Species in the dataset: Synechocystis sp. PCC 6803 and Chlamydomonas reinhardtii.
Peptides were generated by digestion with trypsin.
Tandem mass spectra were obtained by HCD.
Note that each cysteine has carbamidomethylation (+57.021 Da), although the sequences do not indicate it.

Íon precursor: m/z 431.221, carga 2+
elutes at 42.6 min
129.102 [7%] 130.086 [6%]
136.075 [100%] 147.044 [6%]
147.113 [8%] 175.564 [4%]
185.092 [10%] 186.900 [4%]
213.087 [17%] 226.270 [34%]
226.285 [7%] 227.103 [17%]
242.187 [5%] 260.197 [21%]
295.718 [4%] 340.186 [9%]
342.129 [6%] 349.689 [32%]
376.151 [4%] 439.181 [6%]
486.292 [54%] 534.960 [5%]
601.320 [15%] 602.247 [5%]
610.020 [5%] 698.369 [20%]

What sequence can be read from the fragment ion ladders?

Charge 2+ and m/z 431.221 put the neutral mass of the precursor at 860.427 Da.

Here is the y series, read from the C-terminus and starting from water plus a proton (19.018):
y1 147.113: +128.095 = K
y2 260.197: +113.084 = L/I
y4 486.292: +226.095 = a gap, perhaps E + P
y5 601.320: +115.028 = D
y6 698.369: +97.049 = P
From: last y ion; to: whole peptide (MH+); difference: 163.07 = Y

In the b series, reading runs from the N-terminus and begins at a proton (1.007):
b ion 376.151: +375.144 = a gap, not read here
b ion 602.247: +226.096 = a gap, perhaps E + P
Step from the last b ion to MH+ less water: 241.18 = a gap, perhaps K + L/I

Reading, N- to C-terminus: YPD<gap 226.096>LK (unresolved stretches are given as masses). L stands for leucine or isoleucine, which have the same mass.

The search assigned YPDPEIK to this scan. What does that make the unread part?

226.096 Da is PE, whose residues add up to 226.095.
The peptide's calculated mass is 860.428 Da.

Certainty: very strong
Fragment ions:
m/z 129.102: y1-H2O
m/z 130.086: y1-NH3
m/z 136.075: Imm-Y
m/z 147.113: y1
m/z 185.092: int. PD-CO
m/z 213.087: int. PD
m/z 227.103: int. PE
m/z 242.187: y2-H2O
m/z 260.197: y2
m/z 340.186: int. PEI
m/z 342.129: int. DPE
m/z 349.689: y6 2+
m/z 376.151: b3
m/z 439.181: int. PDPE
m/z 486.292: y4
m/z 601.320: y5
m/z 602.247: b5
m/z 698.369: y6